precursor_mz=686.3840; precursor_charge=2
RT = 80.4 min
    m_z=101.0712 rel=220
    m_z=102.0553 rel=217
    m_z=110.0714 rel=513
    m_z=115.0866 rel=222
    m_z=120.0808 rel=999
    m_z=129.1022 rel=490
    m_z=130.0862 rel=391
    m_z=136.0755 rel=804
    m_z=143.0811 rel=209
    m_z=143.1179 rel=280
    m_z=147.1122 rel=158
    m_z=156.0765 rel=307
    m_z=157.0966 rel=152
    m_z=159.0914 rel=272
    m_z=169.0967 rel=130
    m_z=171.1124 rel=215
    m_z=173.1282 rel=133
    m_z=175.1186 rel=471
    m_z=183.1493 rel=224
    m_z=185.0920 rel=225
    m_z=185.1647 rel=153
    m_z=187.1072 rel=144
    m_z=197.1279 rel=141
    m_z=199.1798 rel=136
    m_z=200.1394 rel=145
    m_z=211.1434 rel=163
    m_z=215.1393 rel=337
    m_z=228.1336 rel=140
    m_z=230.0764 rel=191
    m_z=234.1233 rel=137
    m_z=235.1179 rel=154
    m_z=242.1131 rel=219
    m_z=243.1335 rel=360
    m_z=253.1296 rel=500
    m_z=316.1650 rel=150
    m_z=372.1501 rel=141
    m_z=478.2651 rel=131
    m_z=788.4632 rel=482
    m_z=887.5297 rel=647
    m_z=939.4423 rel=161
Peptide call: AADNIVTQVLTAR (confidence 0.90)
Elemental formula: C58H102N18O20
Theoretical neutral mass: 1370.7518 Da
Precursor error: +1.2 ppm
Bond coverage: 5 of 12
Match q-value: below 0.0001
Protein match: GMP synthase (glutamine-hydrolyzing) (PANT1444_LOCUS6923, A0A7S0HDV0)
Precursor neutral mass: 1370.753 Da
Fragment assignments: 887.53: y(8); 788.46: y(7); 175.12: y(1); 115.09: a(2); 101.07: Imm-Q; 143.08: b(2); 372.15: b(4)

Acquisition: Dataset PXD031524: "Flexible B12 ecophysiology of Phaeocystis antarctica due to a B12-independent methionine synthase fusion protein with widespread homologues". In terms of species, the sample is from Phaeocystis antarctica. Tryptic digests of culture proteins; trap and C18 reverse-phase nano-LC (140 min gradient) on a Q Exactive Orbitrap, data-dependent top-10 MS2, label-free. The digesting enzyme was trypsin. Measurements were performed with Q Exactive as the instrument.